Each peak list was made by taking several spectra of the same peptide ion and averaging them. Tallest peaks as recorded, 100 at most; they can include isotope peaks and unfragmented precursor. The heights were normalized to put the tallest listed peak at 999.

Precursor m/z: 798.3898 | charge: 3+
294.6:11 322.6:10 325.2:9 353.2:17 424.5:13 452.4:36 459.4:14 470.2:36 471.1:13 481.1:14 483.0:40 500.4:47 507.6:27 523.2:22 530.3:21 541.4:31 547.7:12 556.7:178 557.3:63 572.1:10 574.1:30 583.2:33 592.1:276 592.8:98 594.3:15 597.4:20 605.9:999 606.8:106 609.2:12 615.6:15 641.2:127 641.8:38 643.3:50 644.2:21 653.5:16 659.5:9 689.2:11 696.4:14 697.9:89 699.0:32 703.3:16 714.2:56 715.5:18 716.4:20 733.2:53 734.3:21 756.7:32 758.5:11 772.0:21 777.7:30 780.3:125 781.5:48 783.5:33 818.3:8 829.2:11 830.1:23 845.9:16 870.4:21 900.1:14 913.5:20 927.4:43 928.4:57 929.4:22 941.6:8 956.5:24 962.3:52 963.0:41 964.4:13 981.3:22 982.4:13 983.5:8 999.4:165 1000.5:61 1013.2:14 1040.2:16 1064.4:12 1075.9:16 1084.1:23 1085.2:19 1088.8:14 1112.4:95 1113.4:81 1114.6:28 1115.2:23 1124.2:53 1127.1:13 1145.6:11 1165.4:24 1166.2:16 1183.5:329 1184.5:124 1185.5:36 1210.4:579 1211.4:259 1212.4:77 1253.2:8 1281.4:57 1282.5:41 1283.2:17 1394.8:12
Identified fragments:
mz,ion
1113.4,y9
1210.4,y10 +P
605.9,y10^2
1281.4,y11 +A
697.9,y12^2 +I
733.2,y13^2 +A
962.3,y18^2
470.2,b5
928.4,b10
999.4,b11 +A
1112.4,b12 +I
556.7,b12^2
1183.5,b13 +A
592.1,b13^2
523.2,b6-H2O
583.2,b13-H2O^2
641.2,y11^2 or b14^2
471.1,b5 isotope
929.4,b10 isotope
1000.5,b11 isotope
1114.6,y9 isotope
1184.5,b13 isotope
1211.4,y10 isotope
1282.5,y11 isotope
Shortlist:
#1 ELAGVAGC(cam)AVAIAPPEMYIDM(ox)AK | 75%
#2 ELAGVAGC(cam)AVAIAPPEM(ox)YIDMAK | 20%

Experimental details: The sample was prepared from Escherichia coli. The fragmentation method was CID. Low-resolution MS/MS; allow 0.5 m/z on fragment masses.